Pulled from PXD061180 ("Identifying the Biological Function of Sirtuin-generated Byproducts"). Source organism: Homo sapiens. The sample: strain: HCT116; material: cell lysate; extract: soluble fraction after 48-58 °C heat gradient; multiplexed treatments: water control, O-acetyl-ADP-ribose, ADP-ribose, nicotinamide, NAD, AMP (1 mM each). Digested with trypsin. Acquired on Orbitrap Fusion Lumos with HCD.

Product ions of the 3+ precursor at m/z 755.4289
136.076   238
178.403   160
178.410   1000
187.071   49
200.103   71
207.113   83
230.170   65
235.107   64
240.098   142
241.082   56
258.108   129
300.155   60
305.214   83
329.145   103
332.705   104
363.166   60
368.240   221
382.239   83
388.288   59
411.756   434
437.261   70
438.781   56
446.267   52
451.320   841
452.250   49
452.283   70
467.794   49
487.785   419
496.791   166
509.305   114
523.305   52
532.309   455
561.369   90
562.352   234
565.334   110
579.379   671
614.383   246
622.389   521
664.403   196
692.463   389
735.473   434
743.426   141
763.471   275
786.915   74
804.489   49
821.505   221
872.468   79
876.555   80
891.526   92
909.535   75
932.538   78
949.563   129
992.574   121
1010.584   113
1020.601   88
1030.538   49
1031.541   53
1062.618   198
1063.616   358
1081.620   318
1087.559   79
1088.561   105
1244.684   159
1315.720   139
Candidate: (+304.21)-FGLISSTAYAQEIQK(+304.21) [0.99]
Modified residues: a TMTpro tag on the N-terminus and a TMTpro tag on K15; Chemical formula: C91[13C]14H168N20[15N]4O30; Matched intensity: 54%; Source protein: Nuclear factor interleukin-3-regulated protein (NFIL3, Q16649); Protein positions: 126-140; Order not fixed by the main ion series: none
Fragment annotation: 136.076 [imm. Y], 200.103 [internal-AQ], 207.113 [internal-AY-CO], 235.107 [internal-AY], 240.098 [internal-QE-H2O], 258.108 [internal-QE], 305.214 [tag ion], 329.145 [internal-AQE], 363.166 [internal-YAQ], 451.320 [y(1)], 452.283 [b(1)], 509.305 [b(2)], 561.369 [y(2)-H2O], 562.352 [y(2)-NH3], 579.379 [y(2)], 622.389 [b(3)], 692.463 [y(3)], 735.473 [b(4)], 804.489 [b(5)-H2O], 821.505 [y(4)], 891.526 [b(6)-H2O], 909.535 [b(6)], 932.538 [y(5)-NH3], 949.563 [y(5)], 992.574 [b(7)-H2O], 1010.584 [b(7)], 1020.601 [y(6)], 1063.616 [b(8)-H2O], 1081.620 [b(8)], 1244.684 [b(9)], 1315.720 [b(10)]